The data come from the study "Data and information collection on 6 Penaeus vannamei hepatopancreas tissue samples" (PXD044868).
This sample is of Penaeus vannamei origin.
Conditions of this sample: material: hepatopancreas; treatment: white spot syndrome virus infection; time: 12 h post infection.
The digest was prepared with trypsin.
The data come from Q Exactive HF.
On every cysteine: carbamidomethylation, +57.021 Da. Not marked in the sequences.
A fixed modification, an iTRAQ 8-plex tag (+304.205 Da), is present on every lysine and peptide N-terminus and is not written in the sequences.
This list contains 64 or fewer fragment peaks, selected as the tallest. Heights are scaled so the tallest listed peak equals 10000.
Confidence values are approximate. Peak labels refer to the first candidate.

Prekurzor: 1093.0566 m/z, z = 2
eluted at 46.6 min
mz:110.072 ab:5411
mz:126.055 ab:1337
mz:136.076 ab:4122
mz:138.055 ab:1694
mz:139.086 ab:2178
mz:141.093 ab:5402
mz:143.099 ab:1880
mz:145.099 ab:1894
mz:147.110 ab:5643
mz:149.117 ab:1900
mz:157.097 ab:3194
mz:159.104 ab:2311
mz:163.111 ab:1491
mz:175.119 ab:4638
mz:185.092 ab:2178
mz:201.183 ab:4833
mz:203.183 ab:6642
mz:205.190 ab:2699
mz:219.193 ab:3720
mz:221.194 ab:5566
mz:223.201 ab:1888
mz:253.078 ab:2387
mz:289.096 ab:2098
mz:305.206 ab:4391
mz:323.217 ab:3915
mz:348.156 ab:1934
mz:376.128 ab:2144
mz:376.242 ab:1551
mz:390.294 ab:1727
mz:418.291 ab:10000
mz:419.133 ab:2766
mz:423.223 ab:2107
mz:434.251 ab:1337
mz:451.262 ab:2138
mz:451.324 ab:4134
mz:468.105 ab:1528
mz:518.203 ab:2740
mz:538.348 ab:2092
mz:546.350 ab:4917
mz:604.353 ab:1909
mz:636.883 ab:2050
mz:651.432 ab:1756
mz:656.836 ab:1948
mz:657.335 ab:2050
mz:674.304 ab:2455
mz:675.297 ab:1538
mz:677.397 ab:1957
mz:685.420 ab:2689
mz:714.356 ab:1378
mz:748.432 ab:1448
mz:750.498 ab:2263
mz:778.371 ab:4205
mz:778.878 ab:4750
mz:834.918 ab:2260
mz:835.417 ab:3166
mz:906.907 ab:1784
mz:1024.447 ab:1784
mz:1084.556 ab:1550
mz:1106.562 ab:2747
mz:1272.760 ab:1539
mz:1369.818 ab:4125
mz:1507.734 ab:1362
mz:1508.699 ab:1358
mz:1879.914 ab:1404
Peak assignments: y1 +R = 175.12; y3 +LY = 451.26; y9 = 1106.56; y13 = 1507.73; b1 +L = 418.29; b2 +Q = 546.35; b3 +M = 677.40; b4 +A = 748.43; immonium Y = 136.08
Sequence: LQMAQSDANQINN[Deamidated]LYR with an M+1 precursor, probability 50%; or something unlisted, probability 50%